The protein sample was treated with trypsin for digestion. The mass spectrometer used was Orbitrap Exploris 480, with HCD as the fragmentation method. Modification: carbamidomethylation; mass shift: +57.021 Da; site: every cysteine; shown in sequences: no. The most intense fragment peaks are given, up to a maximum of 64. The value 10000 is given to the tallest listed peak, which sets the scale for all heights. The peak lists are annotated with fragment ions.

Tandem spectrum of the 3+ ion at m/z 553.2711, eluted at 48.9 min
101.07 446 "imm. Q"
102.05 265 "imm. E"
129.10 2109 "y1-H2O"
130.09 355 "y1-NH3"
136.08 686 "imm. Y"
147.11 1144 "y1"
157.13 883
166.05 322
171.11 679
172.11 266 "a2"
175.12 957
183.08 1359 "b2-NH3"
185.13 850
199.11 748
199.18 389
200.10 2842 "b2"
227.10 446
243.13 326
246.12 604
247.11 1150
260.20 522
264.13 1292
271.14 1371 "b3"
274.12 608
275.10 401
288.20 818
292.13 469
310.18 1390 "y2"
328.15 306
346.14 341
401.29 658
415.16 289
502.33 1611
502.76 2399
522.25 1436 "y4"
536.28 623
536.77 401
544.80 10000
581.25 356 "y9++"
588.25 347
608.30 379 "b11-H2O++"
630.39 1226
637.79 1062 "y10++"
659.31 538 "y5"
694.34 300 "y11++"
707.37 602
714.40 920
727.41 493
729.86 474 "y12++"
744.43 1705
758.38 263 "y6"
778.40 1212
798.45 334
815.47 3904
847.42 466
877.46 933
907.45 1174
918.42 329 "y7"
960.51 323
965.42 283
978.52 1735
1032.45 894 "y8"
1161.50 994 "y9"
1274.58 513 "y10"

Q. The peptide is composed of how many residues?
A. Length: 14 residues.

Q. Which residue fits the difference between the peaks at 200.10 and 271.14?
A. Gap 71.04: alanine (A), residue mass 71.04.

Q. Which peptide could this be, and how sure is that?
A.
* AQAIIENCVHPDYK - confident, 99%
Likely co-fragmented peptide: QYANQTLLR/2 at m/z 553.80, with y1 175.12, y2 288.20, b2 292.13, y3 401.29, y4 502.33, y5 630.39, y6 744.43, y7 815.47